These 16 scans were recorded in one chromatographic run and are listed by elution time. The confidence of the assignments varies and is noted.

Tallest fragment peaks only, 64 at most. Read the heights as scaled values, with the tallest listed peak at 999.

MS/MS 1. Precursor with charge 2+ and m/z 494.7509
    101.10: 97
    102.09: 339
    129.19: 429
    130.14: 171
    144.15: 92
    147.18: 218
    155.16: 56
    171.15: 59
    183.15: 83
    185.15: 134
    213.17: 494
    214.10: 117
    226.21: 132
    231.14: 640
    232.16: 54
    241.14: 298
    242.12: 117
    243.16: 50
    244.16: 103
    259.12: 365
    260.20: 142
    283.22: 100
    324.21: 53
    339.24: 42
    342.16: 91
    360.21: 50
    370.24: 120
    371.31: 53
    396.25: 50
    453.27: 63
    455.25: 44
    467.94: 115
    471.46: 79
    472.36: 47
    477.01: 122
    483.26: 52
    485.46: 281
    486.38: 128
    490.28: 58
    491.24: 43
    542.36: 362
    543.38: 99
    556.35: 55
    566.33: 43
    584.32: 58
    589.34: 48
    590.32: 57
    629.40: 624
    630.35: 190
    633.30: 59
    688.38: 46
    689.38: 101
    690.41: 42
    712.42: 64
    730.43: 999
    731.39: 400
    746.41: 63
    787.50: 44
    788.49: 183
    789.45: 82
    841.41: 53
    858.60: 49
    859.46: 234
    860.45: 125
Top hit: [Acetyl]-SETSGPQIK
ID confidence: 85%
Alternatives: -
Chemical formula: C41H69N11O17; Precursor error: -0.0 ppm; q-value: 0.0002; Stretches of unproven order: P6-Q7
Assigned peaks:
- a1, 102.09
- y1-H2O, 129.19
- y1, 147.18
- a2, 231.14
- b2-H2O, 241.14
- b2, 259.12
- y2, 260.20
- b3-H2O, 342.16
- b3, 360.21
- y3-H2O, 370.24
- y4, 485.46
- y5, 542.36
- y5 M+1, 543.38
- y6, 629.40
- y6 M+1, 630.35
- y7, 730.43
- y7 M+1, 731.39
- y8-H2O, 841.41
- y8, 859.46
- y8 M+1, 860.45

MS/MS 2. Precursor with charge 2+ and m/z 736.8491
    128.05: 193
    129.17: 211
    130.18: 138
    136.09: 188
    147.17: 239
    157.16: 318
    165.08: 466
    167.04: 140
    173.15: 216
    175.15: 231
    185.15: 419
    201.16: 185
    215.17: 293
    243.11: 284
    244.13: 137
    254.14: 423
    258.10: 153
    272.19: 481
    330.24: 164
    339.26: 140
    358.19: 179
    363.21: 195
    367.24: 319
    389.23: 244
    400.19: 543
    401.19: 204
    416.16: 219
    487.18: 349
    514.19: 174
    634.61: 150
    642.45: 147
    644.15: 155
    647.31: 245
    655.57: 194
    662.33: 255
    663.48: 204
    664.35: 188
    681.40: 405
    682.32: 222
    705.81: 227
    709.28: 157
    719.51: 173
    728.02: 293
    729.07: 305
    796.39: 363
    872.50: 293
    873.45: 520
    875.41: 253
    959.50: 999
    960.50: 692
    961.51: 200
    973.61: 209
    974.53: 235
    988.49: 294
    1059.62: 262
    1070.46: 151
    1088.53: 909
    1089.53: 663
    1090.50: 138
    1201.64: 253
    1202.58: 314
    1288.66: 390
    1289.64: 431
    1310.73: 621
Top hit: [Acetyl]-AASLEYDYETIR
ID confidence: 85%
Alternatives: -
Chemical formula: C65H97N15O24; Precursor error: +0.4 ppm; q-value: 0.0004; Stretches of unproven order: A1-A2, Y8-E9, T10-I11
Assigned peaks:
- imm Y, 136.09
- a2, 157.16
- b2-H2O, 167.04
- y1, 175.15
- b2, 185.15
- b3-H2O, 254.14
- b3, 272.19
- b4-H2O, 367.24
- y3, 389.23
- b5, 514.19
- y5, 681.40
- y5 M+1, 682.32
- parent-H2O++, 728.02
- y6, 796.39
- y7, 959.50
- y7 M+1, 960.50
- y8, 1088.53
- y8 M+1, 1089.53
- y9, 1201.64
- y10, 1288.66

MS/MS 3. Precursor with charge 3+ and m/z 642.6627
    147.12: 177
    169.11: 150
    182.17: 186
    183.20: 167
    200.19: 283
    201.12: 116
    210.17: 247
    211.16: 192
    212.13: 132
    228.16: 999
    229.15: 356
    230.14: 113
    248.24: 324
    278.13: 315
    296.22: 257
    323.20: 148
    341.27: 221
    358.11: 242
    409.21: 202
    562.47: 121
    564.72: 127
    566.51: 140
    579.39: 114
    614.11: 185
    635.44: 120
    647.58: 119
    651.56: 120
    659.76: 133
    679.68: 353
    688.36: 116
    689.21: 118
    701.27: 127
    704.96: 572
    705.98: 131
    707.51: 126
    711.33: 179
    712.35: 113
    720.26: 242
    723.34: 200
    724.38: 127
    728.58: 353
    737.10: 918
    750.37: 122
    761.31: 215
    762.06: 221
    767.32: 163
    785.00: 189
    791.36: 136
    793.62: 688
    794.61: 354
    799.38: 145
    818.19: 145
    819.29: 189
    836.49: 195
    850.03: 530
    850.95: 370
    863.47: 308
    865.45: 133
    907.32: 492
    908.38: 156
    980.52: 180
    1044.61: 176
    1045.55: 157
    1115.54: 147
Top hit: [Acetyl]-ANLLNNEAHAITM[Oxidation]QVTK
ID confidence: 75%
Alternatives: -
Assigned peaks:
- y1, 147.12
- a2, 200.19
- b2-H2O, 210.17
- b2, 228.16
- y2, 248.24
- b3-H2O, 323.20
- b3, 341.27
- y12++, 679.68
- y6, 723.34
- y13++, 737.10
- y14++, 793.62
- y7, 836.49
- y15++, 850.03
- y16++, 907.32
- y9, 1044.61
- y10, 1115.54

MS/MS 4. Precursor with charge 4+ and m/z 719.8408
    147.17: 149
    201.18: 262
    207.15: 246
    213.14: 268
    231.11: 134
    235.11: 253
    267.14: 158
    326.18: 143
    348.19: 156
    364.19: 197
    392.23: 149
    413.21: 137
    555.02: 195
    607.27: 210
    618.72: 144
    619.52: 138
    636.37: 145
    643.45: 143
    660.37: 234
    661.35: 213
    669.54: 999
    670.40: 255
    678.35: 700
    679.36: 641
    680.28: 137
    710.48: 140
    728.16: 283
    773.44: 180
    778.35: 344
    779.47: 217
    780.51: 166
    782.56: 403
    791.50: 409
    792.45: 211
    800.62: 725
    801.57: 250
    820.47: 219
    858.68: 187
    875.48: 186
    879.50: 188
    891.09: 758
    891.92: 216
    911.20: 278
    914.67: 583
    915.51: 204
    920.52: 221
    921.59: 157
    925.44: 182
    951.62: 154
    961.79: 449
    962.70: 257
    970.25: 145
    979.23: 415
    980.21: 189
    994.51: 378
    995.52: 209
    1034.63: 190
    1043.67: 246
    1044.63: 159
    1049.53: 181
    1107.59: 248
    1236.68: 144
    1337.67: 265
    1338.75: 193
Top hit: [Acetyl]-VHSPSGALEEC[Nethylmaleimide]YVTEIDQDKYAVR
ID confidence: 60%
Alternatives: -
Assigned peaks:
- b3-H2O, 348.19
- b6, 607.27
- y5, 636.37
- b7-H2O, 660.37
- y11++, 669.54
- b7, 678.35
- b8-H2O, 773.44
- b8, 791.50
- b8 M+1, 792.45
- y13++, 800.62
- y7, 879.50
- y14++, 914.67
- b9, 920.52
- b9 M+1, 921.59
- y15++, 979.23
- y8, 994.51
- y8 M+1, 995.52
- y16-H2O++, 1034.63
- y16++, 1043.67
- b10, 1049.53
- y9, 1107.59
- y10, 1236.68
- y11, 1337.67
- y11 M+1, 1338.75

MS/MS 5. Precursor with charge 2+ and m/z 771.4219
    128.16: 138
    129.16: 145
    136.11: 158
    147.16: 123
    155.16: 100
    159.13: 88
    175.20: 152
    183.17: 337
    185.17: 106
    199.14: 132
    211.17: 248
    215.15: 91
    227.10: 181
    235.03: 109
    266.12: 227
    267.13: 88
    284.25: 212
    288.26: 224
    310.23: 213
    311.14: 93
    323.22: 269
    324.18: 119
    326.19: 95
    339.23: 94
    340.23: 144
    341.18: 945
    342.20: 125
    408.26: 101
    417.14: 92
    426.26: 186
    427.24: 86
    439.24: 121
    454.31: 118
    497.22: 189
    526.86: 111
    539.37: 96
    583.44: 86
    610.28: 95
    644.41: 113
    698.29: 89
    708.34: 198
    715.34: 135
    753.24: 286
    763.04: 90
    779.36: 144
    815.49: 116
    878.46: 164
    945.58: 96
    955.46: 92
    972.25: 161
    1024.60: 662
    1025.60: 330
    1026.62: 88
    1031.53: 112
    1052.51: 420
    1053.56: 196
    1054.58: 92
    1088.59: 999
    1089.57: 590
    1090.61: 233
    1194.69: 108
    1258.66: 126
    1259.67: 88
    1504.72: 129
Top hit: [Acetyl]-LQGLPIVAGTM[Oxidation]DIR
ID confidence: 70%
Alternatives: -
Assigned peaks:
- a1, 128.16
- y1, 175.20
- b2-H2O, 266.12
- b2, 284.25
- y2, 288.26
- b3-H2O, 323.22
- b3, 341.18
- a4, 426.26
- b4, 454.31
- y6, 708.34
- y7, 779.36
- y8, 878.46
- y10, 1088.59
- y10 M+1, 1089.57
- y12, 1258.66
- y12 M+1, 1259.67

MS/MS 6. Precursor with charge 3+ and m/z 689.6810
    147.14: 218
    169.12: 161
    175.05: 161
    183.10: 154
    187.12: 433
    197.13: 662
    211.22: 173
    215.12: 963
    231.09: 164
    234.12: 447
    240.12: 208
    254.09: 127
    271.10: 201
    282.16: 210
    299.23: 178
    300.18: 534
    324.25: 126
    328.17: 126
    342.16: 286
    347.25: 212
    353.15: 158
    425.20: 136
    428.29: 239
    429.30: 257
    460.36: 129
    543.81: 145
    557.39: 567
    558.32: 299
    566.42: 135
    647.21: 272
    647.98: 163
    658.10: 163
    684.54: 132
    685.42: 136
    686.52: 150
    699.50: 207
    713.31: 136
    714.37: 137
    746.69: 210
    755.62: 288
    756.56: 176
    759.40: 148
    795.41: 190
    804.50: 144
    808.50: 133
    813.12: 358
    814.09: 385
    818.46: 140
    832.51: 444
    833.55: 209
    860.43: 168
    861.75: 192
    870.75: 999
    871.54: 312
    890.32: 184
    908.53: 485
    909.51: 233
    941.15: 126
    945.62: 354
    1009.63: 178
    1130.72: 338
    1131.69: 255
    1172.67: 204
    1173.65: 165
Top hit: [Acetyl]-DGIDDESYGQIFKPIISK
ID confidence: 80%
Alternatives: -
Assigned peaks:
- y1, 147.14
- a2, 187.12
- b2-H2O, 197.13
- b2, 215.12
- y2, 234.12
- a3, 300.18
- b3, 328.17
- y3, 347.25
- b4-H2O, 425.20
- y4, 460.36
- y5, 557.39
- y6, 685.42
- y13++, 755.62
- b14-H2O++, 795.41
- b14++, 804.50
- y14++, 813.12
- y7, 832.51
- y7 M+1, 833.55
- y15++, 870.75
- b16-H2O++, 908.53
- y8, 945.62
- y10, 1130.72
- y10 M+1, 1131.69

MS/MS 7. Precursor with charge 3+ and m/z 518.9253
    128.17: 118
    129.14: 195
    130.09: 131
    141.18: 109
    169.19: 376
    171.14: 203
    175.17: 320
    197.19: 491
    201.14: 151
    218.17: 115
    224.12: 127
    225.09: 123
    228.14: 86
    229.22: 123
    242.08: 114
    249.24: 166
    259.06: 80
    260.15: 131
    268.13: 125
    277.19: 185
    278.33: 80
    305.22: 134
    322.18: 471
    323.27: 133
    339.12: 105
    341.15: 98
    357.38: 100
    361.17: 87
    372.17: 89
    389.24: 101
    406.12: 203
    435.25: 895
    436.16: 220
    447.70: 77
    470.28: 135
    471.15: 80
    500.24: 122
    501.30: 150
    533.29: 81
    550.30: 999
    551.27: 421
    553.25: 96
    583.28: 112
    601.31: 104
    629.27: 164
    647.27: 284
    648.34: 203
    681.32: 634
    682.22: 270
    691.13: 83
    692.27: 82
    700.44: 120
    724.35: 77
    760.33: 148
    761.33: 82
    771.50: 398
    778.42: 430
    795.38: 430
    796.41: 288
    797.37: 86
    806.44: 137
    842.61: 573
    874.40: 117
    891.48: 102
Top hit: [Acetyl]-AKFEELNMDLFR
ID confidence: 90%
Alternatives: -
Chemical formula: C70H107N17O21S; Precursor error: -0.5 ppm; Stretches of unproven order: A1-K2
Assigned peaks:
- y1, 175.17
- y3++, 218.17
- b2-H2O, 224.12
- b2, 242.08
- y2, 322.18
- y5++, 341.15
- a3, 361.17
- b3, 389.24
- y3, 435.25
- y3 M+1, 436.16
- b4-H2O, 500.24
- y4-NH3, 533.29
- y4, 550.30
- y4 M+1, 551.27
- b5-H2O, 629.27
- b5, 647.27
- y5, 681.32
- y5 M+1, 682.22
- b6, 760.33
- b6 M+1, 761.33
- y6, 795.38
- b7, 874.40

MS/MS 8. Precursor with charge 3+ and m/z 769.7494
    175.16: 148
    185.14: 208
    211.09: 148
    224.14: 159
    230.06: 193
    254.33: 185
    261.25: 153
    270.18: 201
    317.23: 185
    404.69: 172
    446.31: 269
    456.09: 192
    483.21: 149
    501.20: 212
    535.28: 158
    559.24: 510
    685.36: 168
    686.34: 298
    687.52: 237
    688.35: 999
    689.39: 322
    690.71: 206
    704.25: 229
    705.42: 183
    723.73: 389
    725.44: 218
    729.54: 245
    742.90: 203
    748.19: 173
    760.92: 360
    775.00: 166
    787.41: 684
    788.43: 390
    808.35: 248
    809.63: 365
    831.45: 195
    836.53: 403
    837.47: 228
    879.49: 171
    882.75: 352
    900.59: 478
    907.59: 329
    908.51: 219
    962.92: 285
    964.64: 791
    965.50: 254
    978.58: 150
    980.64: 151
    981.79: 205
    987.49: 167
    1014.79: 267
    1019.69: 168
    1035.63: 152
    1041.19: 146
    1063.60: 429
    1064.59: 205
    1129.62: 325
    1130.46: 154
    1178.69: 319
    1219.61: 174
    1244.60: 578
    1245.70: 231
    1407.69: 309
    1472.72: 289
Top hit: RPGLEGLLAGVDN[Deamidated]NLVELEAAR
ID confidence: 55%
Alternatives: RPGLEGLLAGVDNN[Deamidated]LVELEAAR (45%)
Too few site-determining ions to place the modification firmly.
Assigned peaks under the best match:
- y1, 175.16
- b2, 254.33
- y3, 317.23
- y4, 446.31
- b5-H2O, 535.28
- y5, 559.24
- y6, 688.35
- y6 M+1, 689.39
- b14++, 704.25
- b15++, 760.92
- y7, 787.41
- y7 M+1, 788.43
- b8, 836.53
- b8 M+1, 837.47
- y8, 900.59
- b9, 907.59
- b9 M+1, 908.51
- b10, 964.64
- b10 M+1, 965.50
- b11, 1063.60
- b11 M+1, 1064.59
- y10, 1129.62
- y10 M+1, 1130.46
- b12, 1178.69
- y11, 1244.60
- y11 M+1, 1245.70
- b14, 1407.69

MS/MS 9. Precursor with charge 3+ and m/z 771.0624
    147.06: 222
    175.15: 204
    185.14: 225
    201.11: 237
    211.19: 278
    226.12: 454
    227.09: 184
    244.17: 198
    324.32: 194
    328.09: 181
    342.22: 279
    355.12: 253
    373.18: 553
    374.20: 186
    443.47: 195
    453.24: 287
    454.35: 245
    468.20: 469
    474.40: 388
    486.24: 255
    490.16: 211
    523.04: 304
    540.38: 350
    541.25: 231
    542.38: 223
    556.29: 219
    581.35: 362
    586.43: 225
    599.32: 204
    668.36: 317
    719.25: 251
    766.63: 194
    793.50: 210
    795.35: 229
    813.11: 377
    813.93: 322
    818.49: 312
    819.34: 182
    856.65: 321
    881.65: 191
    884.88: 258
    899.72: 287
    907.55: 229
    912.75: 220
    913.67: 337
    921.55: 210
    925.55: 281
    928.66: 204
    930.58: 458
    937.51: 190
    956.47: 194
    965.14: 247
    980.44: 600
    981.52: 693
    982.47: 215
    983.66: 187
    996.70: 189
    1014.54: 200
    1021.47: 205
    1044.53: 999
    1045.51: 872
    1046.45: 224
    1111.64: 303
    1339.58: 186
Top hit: C[Nethylmaleimide]GSLLSPLLEKPPPSWSAM[Oxidation]R as its M+1 isotope
ID confidence: 85%
Alternatives: -
Chemical formula: C103H164N26O30S2; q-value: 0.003; Stretches of unproven order: C1-S3, P7-K11, P13-M19
Assigned peaks:
- y1, 175.15
- a1, 201.11
- b3-H2O, 355.12
- b3, 373.18
- b3 M+1, 374.20
- b4-H2O, 468.20
- y8++, 474.40
- b4, 486.24
- y9++, 523.04
- b5-H2O, 581.35
- b5, 599.32
- b6-H2O, 668.36
- y14++, 813.11
- y15++, 856.65
- y9, 1044.53

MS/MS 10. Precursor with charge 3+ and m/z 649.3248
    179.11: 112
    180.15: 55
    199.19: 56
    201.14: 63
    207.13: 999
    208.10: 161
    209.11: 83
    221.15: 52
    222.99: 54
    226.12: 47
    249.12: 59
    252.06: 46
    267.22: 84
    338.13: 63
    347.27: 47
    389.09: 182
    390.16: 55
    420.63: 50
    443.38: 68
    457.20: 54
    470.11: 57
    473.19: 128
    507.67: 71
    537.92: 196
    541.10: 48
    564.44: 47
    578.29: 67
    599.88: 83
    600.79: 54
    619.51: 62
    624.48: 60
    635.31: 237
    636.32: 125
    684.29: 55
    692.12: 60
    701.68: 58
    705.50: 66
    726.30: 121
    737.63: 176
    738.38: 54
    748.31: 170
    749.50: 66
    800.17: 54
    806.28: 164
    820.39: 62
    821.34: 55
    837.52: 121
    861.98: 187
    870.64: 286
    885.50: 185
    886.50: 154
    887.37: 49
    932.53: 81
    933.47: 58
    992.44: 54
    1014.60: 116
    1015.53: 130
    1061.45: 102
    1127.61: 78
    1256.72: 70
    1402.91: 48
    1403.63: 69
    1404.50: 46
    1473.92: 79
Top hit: no peptide assigned

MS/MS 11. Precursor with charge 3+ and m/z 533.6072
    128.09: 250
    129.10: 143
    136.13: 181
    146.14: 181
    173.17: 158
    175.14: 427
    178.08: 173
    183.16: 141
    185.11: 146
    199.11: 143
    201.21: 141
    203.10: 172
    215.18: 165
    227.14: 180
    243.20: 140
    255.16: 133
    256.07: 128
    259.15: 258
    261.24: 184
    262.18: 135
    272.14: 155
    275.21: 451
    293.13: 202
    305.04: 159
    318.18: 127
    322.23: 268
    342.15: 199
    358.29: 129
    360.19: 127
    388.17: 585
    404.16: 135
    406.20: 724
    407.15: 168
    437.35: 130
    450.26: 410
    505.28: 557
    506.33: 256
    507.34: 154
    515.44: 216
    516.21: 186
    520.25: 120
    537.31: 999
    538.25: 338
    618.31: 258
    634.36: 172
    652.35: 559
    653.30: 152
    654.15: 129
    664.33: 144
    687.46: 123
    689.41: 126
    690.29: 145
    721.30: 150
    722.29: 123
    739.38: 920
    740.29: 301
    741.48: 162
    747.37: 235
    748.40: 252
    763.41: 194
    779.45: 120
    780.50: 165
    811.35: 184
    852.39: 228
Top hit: [Acetyl]-YSLVLELSDSGAFR
ID confidence: 90%
Alternatives: -
Chemical formula: C72H111N17O24; Precursor error: +0.6 ppm; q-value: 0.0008; Stretches of unproven order: Y1-S2, G11-A12
Assigned peaks:
- imm Y, 136.13
- y1, 175.14
- a1, 178.08
- b2-H2O, 275.21
- b2, 293.13
- y2, 322.23
- b3-H2O, 388.17
- b3, 406.20
- b3 M+1, 407.15
- y4, 450.26
- b4, 505.28
- b4 M+1, 506.33
- y5-NH3, 520.25
- y5, 537.31
- y5 M+1, 538.25
- b5, 618.31
- y6-H2O, 634.36
- y6, 652.35
- y6 M+1, 653.30
- y7, 739.38
- y7 M+1, 740.29
- b6, 747.37
- y8, 852.39

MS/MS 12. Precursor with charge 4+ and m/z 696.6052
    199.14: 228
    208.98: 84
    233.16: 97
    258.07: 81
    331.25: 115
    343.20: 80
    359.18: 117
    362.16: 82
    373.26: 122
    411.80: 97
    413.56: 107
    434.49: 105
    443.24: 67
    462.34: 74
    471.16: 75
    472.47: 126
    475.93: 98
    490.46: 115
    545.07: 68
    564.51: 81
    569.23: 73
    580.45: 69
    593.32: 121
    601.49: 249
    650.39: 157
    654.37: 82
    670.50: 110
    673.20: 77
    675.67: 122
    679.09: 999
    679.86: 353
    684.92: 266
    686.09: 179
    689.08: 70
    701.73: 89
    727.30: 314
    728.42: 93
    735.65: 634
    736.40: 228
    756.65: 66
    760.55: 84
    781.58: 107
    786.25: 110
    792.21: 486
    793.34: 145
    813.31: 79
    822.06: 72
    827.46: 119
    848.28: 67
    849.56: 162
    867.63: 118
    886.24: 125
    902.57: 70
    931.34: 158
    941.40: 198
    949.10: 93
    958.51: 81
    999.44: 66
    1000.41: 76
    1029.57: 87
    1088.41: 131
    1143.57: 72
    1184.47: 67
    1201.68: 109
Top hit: no reliable match

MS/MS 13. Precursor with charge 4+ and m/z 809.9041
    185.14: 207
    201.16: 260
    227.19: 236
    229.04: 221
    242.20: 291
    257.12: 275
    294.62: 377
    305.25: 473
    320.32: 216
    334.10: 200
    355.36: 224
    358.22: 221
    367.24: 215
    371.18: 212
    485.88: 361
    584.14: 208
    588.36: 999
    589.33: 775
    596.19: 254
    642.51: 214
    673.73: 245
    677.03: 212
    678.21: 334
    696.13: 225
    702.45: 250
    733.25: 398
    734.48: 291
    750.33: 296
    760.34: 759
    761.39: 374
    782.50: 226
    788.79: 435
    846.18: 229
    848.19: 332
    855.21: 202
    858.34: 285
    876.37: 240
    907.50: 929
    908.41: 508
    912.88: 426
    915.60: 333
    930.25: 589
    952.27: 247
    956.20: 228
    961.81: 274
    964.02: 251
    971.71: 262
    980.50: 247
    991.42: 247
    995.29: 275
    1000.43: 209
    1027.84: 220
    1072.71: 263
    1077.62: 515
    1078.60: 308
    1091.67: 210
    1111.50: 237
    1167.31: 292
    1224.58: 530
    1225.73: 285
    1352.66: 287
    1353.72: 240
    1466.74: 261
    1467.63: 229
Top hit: KILLEM[Oxidation]GEFFQIQDDYLDLFGDPSVTGK as its M+2 isotope
ID confidence: 90%
Alternatives: -
Chemical formula: C148H224N32O47S; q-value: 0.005; Stretches of unproven order: K1-I2, L4-F9, I12-D14, Y16-L19, G21-D22, P23-V25, T26-K28
Assigned peaks:
- b2, 242.20
- y6++, 294.62
- y3, 305.25
- b3, 355.36
- y6, 588.36
- b11++, 677.03
- y8, 760.34
- y8 M+1, 761.39
- b14-H2O++, 846.18
- b14++, 855.21
- y16-H2O++, 876.37
- y9, 907.50
- y9 M+1, 908.41
- b15++, 912.88
- b9, 1077.62
- b9 M+1, 1078.60
- b10, 1224.58
- b10 M+1, 1225.73
- b11, 1352.66
- b11 M+1, 1353.72

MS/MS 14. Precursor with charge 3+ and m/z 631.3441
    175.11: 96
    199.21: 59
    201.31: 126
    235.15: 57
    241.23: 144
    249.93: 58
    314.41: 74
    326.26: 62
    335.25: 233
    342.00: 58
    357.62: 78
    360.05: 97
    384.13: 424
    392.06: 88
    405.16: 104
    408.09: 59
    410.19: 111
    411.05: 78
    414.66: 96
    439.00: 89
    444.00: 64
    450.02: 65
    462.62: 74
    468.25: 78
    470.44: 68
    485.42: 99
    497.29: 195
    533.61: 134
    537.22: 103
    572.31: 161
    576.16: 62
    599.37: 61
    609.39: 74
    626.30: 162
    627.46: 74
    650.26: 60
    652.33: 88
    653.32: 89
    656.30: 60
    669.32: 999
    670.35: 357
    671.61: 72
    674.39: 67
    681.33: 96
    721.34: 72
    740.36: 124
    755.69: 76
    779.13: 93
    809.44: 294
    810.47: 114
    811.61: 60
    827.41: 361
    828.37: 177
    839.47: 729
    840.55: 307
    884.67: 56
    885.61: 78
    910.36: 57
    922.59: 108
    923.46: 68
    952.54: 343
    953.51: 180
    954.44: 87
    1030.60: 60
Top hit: [Acetyl]-LLDLENSLLGLPSFYR
ID confidence: 90%
Alternatives: -
Chemical formula: C88H138N20O26; Precursor error: +0.7 ppm; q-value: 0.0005; Stretches of unproven order: L1-D3, G10-L11, S13-Y15
Assigned peaks:
- y1, 175.11
- a2, 241.23
- y5++, 335.25
- b3, 384.13
- b4, 497.29
- y9++, 533.61
- y4, 572.31
- b5, 626.30
- b5 M+1, 627.46
- y5, 669.32
- y5 M+1, 670.35
- b6, 740.36
- b7-H2O, 809.44
- b7-H2O M+1, 810.47
- b7, 827.41
- b7 M+1, 828.37
- y7, 839.47
- y7 M+1, 840.55
- y8, 952.54
- y8 M+1, 953.51

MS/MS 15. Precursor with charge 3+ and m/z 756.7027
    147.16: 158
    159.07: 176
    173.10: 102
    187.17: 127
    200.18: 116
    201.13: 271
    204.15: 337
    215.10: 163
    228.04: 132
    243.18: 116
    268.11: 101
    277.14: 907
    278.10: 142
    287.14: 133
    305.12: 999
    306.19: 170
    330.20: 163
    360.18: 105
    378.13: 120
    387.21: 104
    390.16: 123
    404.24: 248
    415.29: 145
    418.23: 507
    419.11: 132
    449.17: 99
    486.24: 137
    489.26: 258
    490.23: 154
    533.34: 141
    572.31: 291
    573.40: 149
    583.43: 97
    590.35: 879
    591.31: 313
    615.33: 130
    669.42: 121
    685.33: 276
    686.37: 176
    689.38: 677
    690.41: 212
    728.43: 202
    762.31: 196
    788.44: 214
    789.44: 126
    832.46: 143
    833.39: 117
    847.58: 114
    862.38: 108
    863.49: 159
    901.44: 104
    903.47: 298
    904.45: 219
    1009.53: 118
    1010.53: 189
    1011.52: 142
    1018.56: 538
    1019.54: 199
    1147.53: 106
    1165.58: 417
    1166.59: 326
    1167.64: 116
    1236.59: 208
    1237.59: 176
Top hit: [Acetyl]-DFIATLEAEAFDDVVGETVGK
ID confidence: 80%
Alternatives: -
Assigned peaks:
- y1, 147.16
- y2, 204.15
- a2, 277.14
- b2-H2O, 287.14
- b2, 305.12
- y4-NH3, 387.21
- a3, 390.16
- y4, 404.24
- b3, 418.23
- b3 M+1, 419.11
- b4, 489.26
- y5, 533.34
- b5-H2O or y6-H2O, 572.31
- y11++, 583.43
- y6, 590.35
- y6 M+1, 591.31
- b6-H2O, 685.33
- y7, 689.38
- y7 M+1, 690.41
- y8, 788.44
- y8 M+1, 789.44
- b7, 832.46
- y9 or b8, 903.47
- y10, 1018.56
- y10 M+1, 1019.54
- y11-H2O, 1147.53
- y11, 1165.58
- y11 M+1, 1166.59
- y12, 1236.59
- y12 M+1, 1237.59

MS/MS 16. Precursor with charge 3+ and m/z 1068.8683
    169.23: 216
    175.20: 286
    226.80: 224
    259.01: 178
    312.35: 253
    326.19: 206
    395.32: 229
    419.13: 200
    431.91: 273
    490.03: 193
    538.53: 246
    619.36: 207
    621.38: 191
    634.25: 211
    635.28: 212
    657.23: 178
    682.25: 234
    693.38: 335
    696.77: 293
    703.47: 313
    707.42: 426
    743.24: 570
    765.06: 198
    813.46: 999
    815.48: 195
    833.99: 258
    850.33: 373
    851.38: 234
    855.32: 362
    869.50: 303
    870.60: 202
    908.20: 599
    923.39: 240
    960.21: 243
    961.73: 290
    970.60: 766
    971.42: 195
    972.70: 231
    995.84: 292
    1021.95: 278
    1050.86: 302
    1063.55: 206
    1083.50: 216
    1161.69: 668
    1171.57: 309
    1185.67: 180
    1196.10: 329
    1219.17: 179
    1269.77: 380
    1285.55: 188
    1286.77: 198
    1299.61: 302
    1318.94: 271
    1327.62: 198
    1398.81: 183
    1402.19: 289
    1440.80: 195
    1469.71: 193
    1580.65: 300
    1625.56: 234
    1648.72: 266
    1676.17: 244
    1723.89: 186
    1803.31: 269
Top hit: not identified

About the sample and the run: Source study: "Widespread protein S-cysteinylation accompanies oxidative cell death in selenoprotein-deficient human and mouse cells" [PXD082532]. The study covers Homo sapiens and Mus musculus. The study asks whether disrupting selenocysteine metabolism upstream of GPX4 drives oxidative cell death, measuring protein S-cysteinylation. PSTK-knockout human HT-1080 cells and Txnrd1-knockout mouse Pfa1 cells were treated with or without buthionine sulfoximine to deplete glutathione, in the presence of liproxstatin-1, and cysteinylated, NEM-capped and unmodified cysteines were quantified in the same run. Protease for the digest: trypsin. The measurements used Orbitrap Fusion Lumos as the mass spectrometer and HCD for fragmentation. Fragment masses are of low resolution, good to about 0.5 m/z.